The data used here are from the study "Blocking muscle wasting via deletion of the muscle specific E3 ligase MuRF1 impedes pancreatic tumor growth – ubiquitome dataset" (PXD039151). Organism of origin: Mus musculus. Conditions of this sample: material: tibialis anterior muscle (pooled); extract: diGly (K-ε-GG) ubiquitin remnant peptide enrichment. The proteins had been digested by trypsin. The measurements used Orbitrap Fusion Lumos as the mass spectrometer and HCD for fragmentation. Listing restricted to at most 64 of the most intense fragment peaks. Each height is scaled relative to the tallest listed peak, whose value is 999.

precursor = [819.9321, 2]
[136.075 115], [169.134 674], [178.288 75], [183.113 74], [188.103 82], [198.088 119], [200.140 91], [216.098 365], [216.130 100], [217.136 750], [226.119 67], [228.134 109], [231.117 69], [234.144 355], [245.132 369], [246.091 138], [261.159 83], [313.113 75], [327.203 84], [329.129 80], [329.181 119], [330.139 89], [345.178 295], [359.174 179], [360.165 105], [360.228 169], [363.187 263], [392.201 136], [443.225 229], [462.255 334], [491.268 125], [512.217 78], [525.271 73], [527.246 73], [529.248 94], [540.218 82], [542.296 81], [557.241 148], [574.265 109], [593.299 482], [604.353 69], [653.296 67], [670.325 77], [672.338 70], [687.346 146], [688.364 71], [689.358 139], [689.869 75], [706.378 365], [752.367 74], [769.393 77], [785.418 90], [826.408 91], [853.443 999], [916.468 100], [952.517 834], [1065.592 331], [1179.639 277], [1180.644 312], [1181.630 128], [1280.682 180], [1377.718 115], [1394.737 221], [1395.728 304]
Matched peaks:
y2 +SK 234.144
y3 +E 363.187
y4 +V 462.255
y5 +M 593.299
y6 +I 706.378
y7 +F 853.443
y8 +V 952.517
y9 +L 1065.592
y10 +N 1179.639
y11 +T 1280.682
y12 +N 1394.737
b2 +LM 245.132
b3 +N 359.174
b5 +TN 574.265
b6 +L 687.346
y2-H2O 216.130
y3-H2O 345.178
y6-H2O 688.364
y6-NH3 689.358
y12-NH3 1377.718
b5-NH3 557.241
b6-NH3 670.325
b7-NH3 769.393
b8-NH3 916.468
a2 217.136
internal-NT-CO 188.103
internal-NT-H2O 198.088
internal-NL-CO 200.140
internal-NT 216.098
internal-NL 228.134
internal-MV 231.117
internal-MN 246.091
internal-FI 261.159
internal-NLV 327.203
internal-TNL 329.181
internal-NTN 330.139
internal-LVF 360.228
internal-FIM 392.201
internal-NTNL 443.225
internal-VFIM 491.268
y10 iso1 1180.644
Call: LMNTNLVFIMVESK
Confidence: 99%
Alternatives: n/a
Bonds covered: 11 of 13 | From protein: Voltage-dependent calcium channel subunit alpha-2/delta-1 (Cacna2d1, O08532) | Location: 1008-1021 | Observed mass: 1637.850 Da | Residues whose order the peaks leave open: L1-M2, S13-K14